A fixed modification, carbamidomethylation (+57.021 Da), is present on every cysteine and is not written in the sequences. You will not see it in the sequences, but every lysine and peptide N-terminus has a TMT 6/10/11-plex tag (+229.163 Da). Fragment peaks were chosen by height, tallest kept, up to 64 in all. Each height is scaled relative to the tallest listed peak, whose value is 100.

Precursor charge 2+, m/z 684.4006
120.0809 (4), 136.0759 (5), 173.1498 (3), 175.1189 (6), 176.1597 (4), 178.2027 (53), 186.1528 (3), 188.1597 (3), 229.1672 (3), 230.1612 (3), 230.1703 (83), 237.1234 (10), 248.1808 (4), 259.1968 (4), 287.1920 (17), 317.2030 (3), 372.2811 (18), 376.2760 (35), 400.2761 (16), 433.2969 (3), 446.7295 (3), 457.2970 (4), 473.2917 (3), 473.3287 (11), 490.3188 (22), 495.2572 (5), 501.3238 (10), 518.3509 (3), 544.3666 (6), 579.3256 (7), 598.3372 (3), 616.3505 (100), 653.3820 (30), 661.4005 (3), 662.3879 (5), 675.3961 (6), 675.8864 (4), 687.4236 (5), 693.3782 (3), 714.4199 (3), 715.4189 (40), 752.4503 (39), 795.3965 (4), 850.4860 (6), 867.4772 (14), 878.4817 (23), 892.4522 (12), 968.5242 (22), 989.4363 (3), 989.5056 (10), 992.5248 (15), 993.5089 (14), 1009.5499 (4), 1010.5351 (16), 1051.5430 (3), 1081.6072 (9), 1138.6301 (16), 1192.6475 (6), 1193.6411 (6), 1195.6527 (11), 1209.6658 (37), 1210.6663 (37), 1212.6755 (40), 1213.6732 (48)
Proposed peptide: GLTDVYNK, probability 0.99
Chemical formula: C56[13C]8H104N12[15N]2O18
Calculated monoisotopic mass: 1366.7862 Da
Backbone bonds with an ion: 7 of 7
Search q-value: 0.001
Measured neutral mass: 1366.787 Da
Cleavage: one end was not made by the enzyme
Peak assignments: imm(Y) = 136.0759 | cleaved tag = 230.1703 | a1 = 259.1968 | b1 = 287.1920 | a2 = 372.2811 | y1 = 376.2760 | b2 = 400.2761 | y2-NH3 = 473.2917 | a3 = 473.3287 | y2 = 490.3188 | b3 = 501.3238 | b4-H2O = 598.3372 | b4 = 616.3505 | y3 = 653.3820 | p-H2O(2+) = 675.3961 | p-NH3(2+) = 675.8864 | a5 = 687.4236 | b5 = 715.4189 | y4 = 752.4503 | a6 = 850.4860 | y5 = 867.4772 | b6 = 878.4817 | y6 = 968.5242 | b7 = 992.5248 | y7 = 1081.6072

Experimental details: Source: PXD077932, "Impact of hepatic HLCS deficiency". The sample material stems from Mus musculus. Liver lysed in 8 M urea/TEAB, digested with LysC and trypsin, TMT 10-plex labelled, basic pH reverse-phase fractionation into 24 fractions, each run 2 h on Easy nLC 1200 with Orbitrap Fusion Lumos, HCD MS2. Conditions of this sample: run type: fraction series; material: liver; genotype: Hlcs floxed; time: 24 h fasted; tmt mix: eGFP-injected control and iCre-injected Hlcs liver knockout; fraction: 7. The sample was digested using trypsin. The instrument was Orbitrap Fusion Lumos, and the fragmentation method was HCD.